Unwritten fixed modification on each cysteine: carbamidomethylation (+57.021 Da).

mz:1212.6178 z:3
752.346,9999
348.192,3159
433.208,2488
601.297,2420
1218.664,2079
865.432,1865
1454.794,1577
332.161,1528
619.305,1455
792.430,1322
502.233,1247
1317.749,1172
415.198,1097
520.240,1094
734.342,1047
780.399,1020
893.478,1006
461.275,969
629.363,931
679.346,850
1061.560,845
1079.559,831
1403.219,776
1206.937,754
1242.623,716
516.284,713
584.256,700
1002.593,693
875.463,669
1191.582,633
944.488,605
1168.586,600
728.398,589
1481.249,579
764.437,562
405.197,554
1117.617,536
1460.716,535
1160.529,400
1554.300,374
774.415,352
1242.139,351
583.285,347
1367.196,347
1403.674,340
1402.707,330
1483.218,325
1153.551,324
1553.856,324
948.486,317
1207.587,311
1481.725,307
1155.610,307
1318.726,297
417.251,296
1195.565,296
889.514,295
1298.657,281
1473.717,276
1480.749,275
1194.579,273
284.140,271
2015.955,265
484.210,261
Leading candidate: EGENVFGVAHIFASFNDTFVHVTDLSGKETLVR
Posterior probability: 90%
Not ruled out: none found
Monoisotopic mass: 3634.8056 Da | Precursor error: +7.1 ppm | Share of listed intensity explained: 20% | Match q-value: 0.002 | Observed mass: 3634.832 Da | Residues whose order the peaks leave open: E1-V5, G7-V8, A13-F19, S26-R33
Peaks accounted for:
752.346,9999 <n/a>
348.192,3159 <n/a>
433.208,2488 <n/a>
601.297,2420 <n/a>
1218.664,2079 <y11>
865.432,1865 <n/a>
1454.794,1577 <y13>
332.161,1528 <n/a>
619.305,1455 <n/a>
792.430,1322 <n/a>
502.233,1247 <n/a>
1317.749,1172 <y12>
415.198,1097 <n/a>
520.240,1094 <n/a>
734.342,1047 <n/a>
780.399,1020 <n/a>
893.478,1006 <n/a>
461.275,969 <n/a>
629.363,931 <n/a>
679.346,850 <n/a>
1061.560,845 <n/a>
1079.559,831 <n/a>
1403.219,776 <y25++ iso1>
1206.937,754 <precursor-NH3+++>
1242.623,716 <n/a>
516.284,713 <n/a>
584.256,700 <n/a>
1002.593,693 <y9>
875.463,669 <n/a>
1191.582,633 <n/a>
944.488,605 <n/a>
1168.586,600 <y21++>
728.398,589 <n/a>
1481.249,579 <y27++ iso1>
764.437,562 <n/a>
405.197,554 <n/a>
1117.617,536 <y10>
1460.716,535 <n/a>
1160.529,400 <n/a>
1554.300,374 <y28++>
774.415,352 <n/a>
1242.139,351 <y22++>
583.285,347 <n/a>
1367.196,347 <y24++>
1403.674,340 <n/a>
1402.707,330 <y25++>
1483.218,325 <n/a>
1153.551,324 <b11>
1553.856,324 <y14>
948.486,317 <n/a>
1207.587,311 <n/a>
1481.725,307 <n/a>
1155.610,307 <n/a>
1318.726,297 <n/a>
417.251,296 <n/a>
1195.565,296 <n/a>
889.514,295 <y8>
1298.657,281 <y23++>
1473.717,276 <n/a>
1480.749,275 <y27++>
1194.579,273 <n/a>
284.140,271 <n/a>
2015.955,265 <n/a>
484.210,261 <n/a>

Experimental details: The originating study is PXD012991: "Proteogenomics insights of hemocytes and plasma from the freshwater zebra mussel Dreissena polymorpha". Sample: Dreissena polymorpha. The digestion used trypsin. Acquired on Q Exactive.